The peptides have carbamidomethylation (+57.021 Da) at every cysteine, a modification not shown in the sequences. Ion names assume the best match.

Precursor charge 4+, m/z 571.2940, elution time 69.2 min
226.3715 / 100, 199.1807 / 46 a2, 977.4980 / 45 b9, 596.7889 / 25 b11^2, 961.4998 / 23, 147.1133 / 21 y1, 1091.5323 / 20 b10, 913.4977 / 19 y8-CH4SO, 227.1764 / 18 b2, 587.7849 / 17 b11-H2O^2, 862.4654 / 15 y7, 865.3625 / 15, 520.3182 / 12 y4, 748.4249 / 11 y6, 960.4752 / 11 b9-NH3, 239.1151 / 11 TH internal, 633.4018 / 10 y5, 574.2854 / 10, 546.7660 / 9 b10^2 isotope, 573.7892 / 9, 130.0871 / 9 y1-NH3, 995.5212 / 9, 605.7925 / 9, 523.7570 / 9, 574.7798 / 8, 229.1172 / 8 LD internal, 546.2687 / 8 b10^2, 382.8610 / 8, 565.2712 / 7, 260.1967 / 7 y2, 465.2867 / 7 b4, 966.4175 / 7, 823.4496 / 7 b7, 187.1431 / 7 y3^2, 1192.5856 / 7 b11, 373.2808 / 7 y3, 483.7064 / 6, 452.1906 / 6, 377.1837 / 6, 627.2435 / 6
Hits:
* IITHPNFN[-17.0265]GNTLDNDIM[+15.9949]LIK | very weak, 35%
* IITHPNFNGN[-17.0265]TLDNDIM[+15.9949]LIK | very weak, 35%
The peaks do not settle the modification site.

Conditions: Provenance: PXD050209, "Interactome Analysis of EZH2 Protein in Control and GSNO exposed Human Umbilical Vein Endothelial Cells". Material from Homo sapiens was analysed. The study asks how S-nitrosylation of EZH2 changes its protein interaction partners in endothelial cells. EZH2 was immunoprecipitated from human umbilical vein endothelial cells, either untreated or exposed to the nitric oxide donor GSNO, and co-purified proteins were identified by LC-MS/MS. Conditions of this sample: strain: HUVEC; material: endothelial cell lysate; extract: EZH2 immunoprecipitate. Digestion was done with trypsin. Acquired on Orbitrap Exploris 240 with HCD.